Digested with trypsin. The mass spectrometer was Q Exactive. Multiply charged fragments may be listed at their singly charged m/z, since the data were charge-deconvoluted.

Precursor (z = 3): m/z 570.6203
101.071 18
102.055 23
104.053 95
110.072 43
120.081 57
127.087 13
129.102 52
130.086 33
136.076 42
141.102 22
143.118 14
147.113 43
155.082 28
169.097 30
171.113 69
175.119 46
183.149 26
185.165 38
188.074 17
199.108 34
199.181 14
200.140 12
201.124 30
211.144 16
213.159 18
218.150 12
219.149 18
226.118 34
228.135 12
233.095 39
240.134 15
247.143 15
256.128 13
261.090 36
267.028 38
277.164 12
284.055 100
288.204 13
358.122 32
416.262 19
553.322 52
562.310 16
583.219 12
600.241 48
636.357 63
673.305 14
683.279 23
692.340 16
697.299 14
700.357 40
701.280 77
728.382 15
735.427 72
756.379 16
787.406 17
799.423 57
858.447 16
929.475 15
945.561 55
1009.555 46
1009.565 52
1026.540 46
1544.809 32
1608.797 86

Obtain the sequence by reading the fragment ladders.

Precursor: m/z 570.6203; charge: 3+; neutral mass: 1708.839 Da.

The y series is read from the C-terminus and starts from water plus a proton (19.018):
y1 175.119: +156.101 = R
y2 288.204: +113.085 = L/I
y3 416.262: +128.058 = Q
y4 553.322: +137.060 = H
y5 700.357: +147.035 = M(+15.99)
y6 799.423: +99.066 = V
y8 1009.565: +210.142 = a gap consistent with L/I + P
y(n) 1608.797: +599.232 = a gap, not read here
From: last y ion; to: whole peptide (MH+); difference: 101.05 = T

Reading the b ions from the N-terminus, with a proton (1.007) as the start:
b2 199.108: +198.101 = a gap consistent with P + T
b3 256.128: +57.020 = G

From b 199.108, y 1608.797 and the neutral mass: 97.05 = P
From b 256.128, y 1009.565 and the neutral mass: 445.16 = a gap, not read here

That gives TPG(445.16 Da)(210.142 Da)VM[+15.9949]HQLR; these steps do not settle the rest. Mass does not tell L from I, so L stands for either.

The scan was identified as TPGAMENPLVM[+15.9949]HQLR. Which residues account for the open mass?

445.16 Da is AMEN, whose residues add up to 445.163.
210.142 Da is PL, whose residues add up to 210.137.
Calculated mass 1708.839 Da; observed 1708.839 Da.

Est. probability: 99%
Fragment ions: 101.071 Imm-Q; 102.055 Imm-E; 104.053 Imm-M; 110.072 Imm-H; 171.113 a2; 175.119 y1; 199.108 b2; 226.118 int(PGA); 228.135 a3; 256.128 b3; 277.164 y4^2; 288.204 y2; 416.262 y3; 553.322 y4; 562.310 y9^2; 600.241 int(PGAMEN); 636.357 y5-CH4SO; 683.279 b7-H2O; 692.340 y11^2; 700.357 y5; 735.427 y6-CH4SO; 756.379 y13^2; 799.423 y6; 945.561 y8-CH4SO; 1009.565 y8; 1544.809 y14-CH4SO; 1608.797 y14